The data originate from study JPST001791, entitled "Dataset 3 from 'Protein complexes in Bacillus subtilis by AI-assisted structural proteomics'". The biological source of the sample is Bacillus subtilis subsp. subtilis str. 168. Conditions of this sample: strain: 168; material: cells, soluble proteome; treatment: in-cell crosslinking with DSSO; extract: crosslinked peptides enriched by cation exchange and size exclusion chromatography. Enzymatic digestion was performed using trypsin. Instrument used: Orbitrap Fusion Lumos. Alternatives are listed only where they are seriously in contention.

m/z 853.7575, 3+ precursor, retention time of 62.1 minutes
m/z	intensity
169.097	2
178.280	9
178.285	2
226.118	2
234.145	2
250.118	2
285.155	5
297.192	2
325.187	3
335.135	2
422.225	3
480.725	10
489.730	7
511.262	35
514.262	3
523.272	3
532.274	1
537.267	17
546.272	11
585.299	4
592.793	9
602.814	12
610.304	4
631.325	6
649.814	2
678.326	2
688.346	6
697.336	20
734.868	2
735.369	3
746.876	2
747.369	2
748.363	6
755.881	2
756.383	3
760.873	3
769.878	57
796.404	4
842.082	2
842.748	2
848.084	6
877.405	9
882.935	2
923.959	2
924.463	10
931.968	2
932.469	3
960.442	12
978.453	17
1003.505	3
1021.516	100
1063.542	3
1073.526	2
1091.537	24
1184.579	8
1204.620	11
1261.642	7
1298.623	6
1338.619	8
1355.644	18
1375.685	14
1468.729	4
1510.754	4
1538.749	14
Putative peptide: RLEDAYETLLGNYPAGVSSTSTSK
Chance of being right: 99%
Modifications: none | Molecular formula: C110H175N29O41 | Calculated mass: 2558.2500 Da | Matched intensity: 94% | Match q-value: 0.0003 | Protein match: Type II restriction enzyme BsuMI component YdiR (ydiR, O35025) | Precursor neutral mass: 2558.251 Da
Annotated peaks:
y2: 234.145
y4: 422.225
y5: 523.272
y6: 610.304
y7: 697.336
y8: 796.404
y10: 924.463
y11: 1021.516
y11^2+: 511.262
y12: 1184.579
y12^2+: 592.793
y13: 1298.623
y13^2+: 649.814
y14: 1355.644
y14^2+: 678.326
y15: 1468.729
y15^2+: 734.868
b4: 514.262
b5: 585.299
b6: 748.363
b7: 877.405
b8: 978.453
b8^2+: 489.730
b9: 1091.537
b9^2+: 546.272
b10: 1204.620
b10^2+: 602.814
b11: 1261.642
b11^2+: 631.325
b12: 1375.685
b12^2+: 688.346
b13: 1538.749
b13^2+: 769.878
b17^2+: 931.968
y11-H2O: 1003.505
y14-NH3: 1338.619
b8-H2O: 960.442
b8-H2O^2+: 480.725
b9-H2O: 1073.526
b9-H2O^2+: 537.267
b13-H2O^2+: 760.873
a9: 1063.542
a13: 1510.754
prec-NH3^3+: 848.084
internal-PA: 169.097
internal-PAG: 226.118
internal-LGN: 285.155
internal-PAGV: 325.187
internal-GNY: 335.135
y15^2+ 13C: 735.369
b17^2+ 13C: 932.469